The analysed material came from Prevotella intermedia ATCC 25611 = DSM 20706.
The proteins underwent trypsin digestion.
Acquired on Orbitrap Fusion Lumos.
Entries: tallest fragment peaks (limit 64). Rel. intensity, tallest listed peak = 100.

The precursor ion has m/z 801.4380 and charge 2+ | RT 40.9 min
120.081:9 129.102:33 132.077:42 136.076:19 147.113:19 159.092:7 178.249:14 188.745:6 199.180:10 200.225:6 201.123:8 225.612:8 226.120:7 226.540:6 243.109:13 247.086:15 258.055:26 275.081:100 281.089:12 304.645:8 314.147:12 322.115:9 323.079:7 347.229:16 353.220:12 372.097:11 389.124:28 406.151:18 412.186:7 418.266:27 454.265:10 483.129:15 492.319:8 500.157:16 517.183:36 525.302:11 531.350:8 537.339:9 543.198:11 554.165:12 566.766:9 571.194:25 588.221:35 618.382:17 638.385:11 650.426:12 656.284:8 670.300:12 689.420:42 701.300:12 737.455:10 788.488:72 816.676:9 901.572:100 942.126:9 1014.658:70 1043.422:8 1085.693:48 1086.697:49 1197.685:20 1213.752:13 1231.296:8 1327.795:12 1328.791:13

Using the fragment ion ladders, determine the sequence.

The precursor sits at m/z 801.4380 with charge 2+, so the neutral mass is 1600.861 Da.

y fragments, read from the C-terminus, starting with one water and one proton (19.018):
y1 147.113: +128.095 = K
y3 347.229: +200.116 = a gap (could be L/I + S, or T + V, in either order)
y4 418.266: +71.037 = A
y5 531.350: +113.084 = L/I
y6 618.382: +87.032 = S
y7 689.420: +71.038 = A
y8 788.488: +99.068 = V
y9 901.572: +113.084 = L/I
y10 1014.658: +113.086 = L/I
y11 1085.693: +71.035 = A
y12 1213.752: +128.059 = Q
y13 1327.795: +114.043 = N
Gap between the last y ion and the whole peptide (MH+): 274.07 = a gap (could be C(+57.02) + N, in either order)

The b ladder begins at 1.007 (a proton) and is read from the N-terminus:
b2 275.081: +274.074 = a gap (could be C(+57.02) + N, in either order)
b3 389.124: +114.043 = N
b4 517.183: +128.059 = Q
b5 588.221: +71.038 = A
b6 701.300: +113.079 = L/I

Result: [274.074]NQALLVASLA[200.116]K, incomplete where a mass is shown. Mass does not tell L from I, so L stands for either.

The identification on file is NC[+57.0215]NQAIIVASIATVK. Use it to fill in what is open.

Gap 274.074 -> NC[+57.0215] (274.074)
Gap 200.116 -> TV (200.116)
Total: 1600.861 Da calculated, 1600.861 Da from the precursor.

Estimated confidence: high, 99%
Assignments: 901.572 -> y9 | 275.081 -> b2 | 788.488 -> y8 | 1014.658 -> y10 | 1086.697 -> y11 iso1 | 1085.693 -> y11 | 689.420 -> y7 | 517.183 -> b4 | 588.221 -> b5 | 129.102 -> y1-H2O | 389.124 -> b3 | 418.266 -> y4 | 258.055 -> b2-NH3 | 571.194 -> b5-NH3 | 147.113 -> y1 | 618.382 -> y6 | 500.157 -> b4-NH3 | 347.229 -> y3 | 247.086 -> a2 | 243.109 -> int(NQ) | 1328.791 -> y13 iso1 | 1213.752 -> y12 | 1327.795 -> y13 | 314.147 -> int(NQA) | 701.300 -> b6 | 372.097 -> b3-NH3 | 201.123 -> int(SI) | 531.350 -> y5